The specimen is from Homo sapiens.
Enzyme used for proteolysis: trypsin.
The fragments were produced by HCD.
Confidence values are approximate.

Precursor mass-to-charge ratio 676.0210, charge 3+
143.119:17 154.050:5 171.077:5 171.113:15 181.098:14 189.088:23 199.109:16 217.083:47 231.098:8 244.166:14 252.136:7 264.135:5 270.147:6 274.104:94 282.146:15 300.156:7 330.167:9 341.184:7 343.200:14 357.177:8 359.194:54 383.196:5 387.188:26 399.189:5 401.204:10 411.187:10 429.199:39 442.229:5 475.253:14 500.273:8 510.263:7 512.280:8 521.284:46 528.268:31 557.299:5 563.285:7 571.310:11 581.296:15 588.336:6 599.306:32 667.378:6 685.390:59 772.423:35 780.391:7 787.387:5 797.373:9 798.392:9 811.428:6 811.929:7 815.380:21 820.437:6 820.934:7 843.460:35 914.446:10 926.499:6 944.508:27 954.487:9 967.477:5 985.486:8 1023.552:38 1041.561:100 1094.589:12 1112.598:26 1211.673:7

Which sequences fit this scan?
SEGIPTTEVAPTASPLSGSPK 99%

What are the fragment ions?
244.166 = y2; 475.253 = y5; 588.336 = y6; 685.390 = y7; 343.200 = y7(2+); 772.423 = y8; 843.460 = y9; 944.508 = y10; 1041.561 = y11; 521.284 = y11(2+); 1112.598 = y12; 1211.673 = y13; 820.437 = y17(2+); 217.083 = b2; 274.104 = b3; 387.188 = b4; 815.380 = b8; 914.446 = b9; 985.486 = b10; 571.310 = y6-NH3; 667.378 = y7-H2O; 926.499 = y10-H2O; 1023.552 = y11-H2O; 512.280 = y11-H2O(2+); 1094.589 = y12-H2O; 811.428 = y17-H2O(2+); 797.373 = b8-H2O; 967.477 = b10-H2O; 189.088 = a2; 359.194 = a4; 787.387 = a8; 143.119 = GI-CO internal; 171.113 = GI internal; 181.098 = PT-H2O internal; 199.109 = PT internal; 231.098 = TE internal; 252.136 = APT-H2O internal; 270.147 = APT internal; 282.146 = EGI-H2O internal; 300.156 = EGI internal; 330.167 = TEV internal; 341.184 = APTA internal; 357.177 = PTAS internal; 401.204 = TEVA internal; 429.199 = PTTE internal; 442.229 = PLSGS internal; 528.268 = PTTEV internal; 599.306 = PTTEVA internal; 811.929 = y17-H2O(2+) 13C; 820.934 = y17(2+) 13C